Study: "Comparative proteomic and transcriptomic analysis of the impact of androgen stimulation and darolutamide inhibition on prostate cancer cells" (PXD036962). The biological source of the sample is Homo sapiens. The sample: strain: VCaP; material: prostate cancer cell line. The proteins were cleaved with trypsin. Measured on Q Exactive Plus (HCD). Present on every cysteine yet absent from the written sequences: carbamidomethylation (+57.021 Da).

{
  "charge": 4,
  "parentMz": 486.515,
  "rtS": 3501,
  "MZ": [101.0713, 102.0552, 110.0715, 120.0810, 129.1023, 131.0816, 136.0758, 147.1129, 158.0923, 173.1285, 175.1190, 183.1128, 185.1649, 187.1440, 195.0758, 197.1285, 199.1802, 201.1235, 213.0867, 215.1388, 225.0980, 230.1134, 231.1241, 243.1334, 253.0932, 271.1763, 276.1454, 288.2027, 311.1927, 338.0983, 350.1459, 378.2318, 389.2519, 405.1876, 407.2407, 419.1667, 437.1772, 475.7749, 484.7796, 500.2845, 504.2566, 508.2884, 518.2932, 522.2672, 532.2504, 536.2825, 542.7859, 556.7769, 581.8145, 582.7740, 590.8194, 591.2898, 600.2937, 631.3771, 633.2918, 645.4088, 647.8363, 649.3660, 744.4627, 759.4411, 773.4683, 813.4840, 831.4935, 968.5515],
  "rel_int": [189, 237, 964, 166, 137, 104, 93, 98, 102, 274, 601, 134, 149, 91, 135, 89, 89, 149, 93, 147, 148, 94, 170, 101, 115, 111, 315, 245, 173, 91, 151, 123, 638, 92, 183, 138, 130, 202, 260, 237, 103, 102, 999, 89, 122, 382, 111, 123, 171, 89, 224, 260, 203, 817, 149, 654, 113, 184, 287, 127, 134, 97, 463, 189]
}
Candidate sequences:
#1 (fo)-KHLEINPDHSIIETLR (probable)
Elemental formula: C85H139N25O27; Bond coverage: 12 of 15; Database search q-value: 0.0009; Source protein: Heat shock protein HSP 90-alpha (HSP90AA1, P07900); Position in protein: 632-647; Neutral mass: 1942.031 Da; Stretches of unproven order: K1-L3, P7-D8
Peak assignments:
m/z 102.0552: imm(E)
m/z 110.0715: imm(H)
m/z 129.1023: a1
m/z 158.0923: y1-NH3
m/z 173.1285: int(SI-CO)
m/z 175.1190: y1
m/z 183.1128: int(SI-H2O)
m/z 187.1440: int(TL-CO)
m/z 197.1285: int(TL-H2O)
m/z 201.1235: int(SI)
m/z 213.0867: int(PD)
m/z 215.1388: int(TL)
m/z 225.0980: int(HS)
m/z 243.1334: int(LE)
m/z 253.0932: int(DH)
m/z 271.1763: y2-NH3
m/z 276.1454: b2-H2O
m/z 288.2027: y2
m/z 350.1459: int(PDH)
m/z 389.2519: y3
m/z 407.2407: b3
m/z 437.1772: int(PDHS)
m/z 475.7749: y8-H2O²⁺
m/z 484.7796: y8²⁺
m/z 500.2845: y4-H2O
m/z 508.2884: a4
m/z 518.2932: y4
m/z 536.2825: b4
m/z 556.7769: b9²⁺
m/z 581.8145: y10-H2O²⁺
m/z 590.8194: y10²⁺
m/z 591.2898: b10-H2O²⁺
m/z 600.2937: b10²⁺
m/z 631.3771: y5
m/z 647.8363: y11²⁺
m/z 649.3660: b5
m/z 744.4627: y6
m/z 813.4840: y7-H2O
m/z 831.4935: y7
m/z 968.5515: y8